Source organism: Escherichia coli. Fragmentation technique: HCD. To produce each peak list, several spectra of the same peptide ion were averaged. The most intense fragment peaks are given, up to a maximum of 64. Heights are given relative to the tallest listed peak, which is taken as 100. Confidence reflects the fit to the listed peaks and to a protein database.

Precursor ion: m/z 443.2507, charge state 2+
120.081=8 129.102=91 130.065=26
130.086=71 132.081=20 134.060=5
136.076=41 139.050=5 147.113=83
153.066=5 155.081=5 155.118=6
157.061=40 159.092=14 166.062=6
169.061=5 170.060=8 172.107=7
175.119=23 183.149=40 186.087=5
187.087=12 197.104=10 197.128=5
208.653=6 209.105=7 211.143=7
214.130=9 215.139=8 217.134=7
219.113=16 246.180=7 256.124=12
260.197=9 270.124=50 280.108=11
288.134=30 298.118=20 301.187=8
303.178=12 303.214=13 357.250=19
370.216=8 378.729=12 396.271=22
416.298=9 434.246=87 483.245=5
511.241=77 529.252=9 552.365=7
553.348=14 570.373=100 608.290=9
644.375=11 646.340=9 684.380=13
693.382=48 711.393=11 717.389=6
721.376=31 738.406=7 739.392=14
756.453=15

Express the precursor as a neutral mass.
884.487 Da, where the mass equals 2 times (m/z − 1.00728).

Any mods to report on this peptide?
Modifications to report: none.

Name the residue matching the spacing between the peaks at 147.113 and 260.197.
Between the peaks lies a gap of 113.084, matching leucine or isoleucine (L/I), for which the residue mass is 113.084.

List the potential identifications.
EWGRPIK
Posterior probability: 0.99

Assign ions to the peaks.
[(129.102, "y1-18"), (130.086, "y1-17"), (147.113, "y1"), (159.092, "W immonium"), (183.149, "internal-PI-28"), (211.143, "internal-PI"), (214.130, "internal-GR"), (256.124, "b4-18(2+)"), (260.197, "y2"), (288.134, "a2"), (298.118, "b2-18"), (357.250, "y3"), (370.216, "y6-17(2+)"), (378.729, "y6(2+)"), (434.246, "prec-18(2+)"), (511.241, "b4-18"), (529.252, "b4"), (553.348, "y5-17"), (570.373, "y5"), (608.290, "b5-18"), (711.393, "a6"), (721.376, "b6-18"), (739.392, "b6"), (756.453, "y6")]

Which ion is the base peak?
The ion y5 gives the peak at m/z 570.373; it corresponds to the last 5 residues (GRPIK), charge 1+.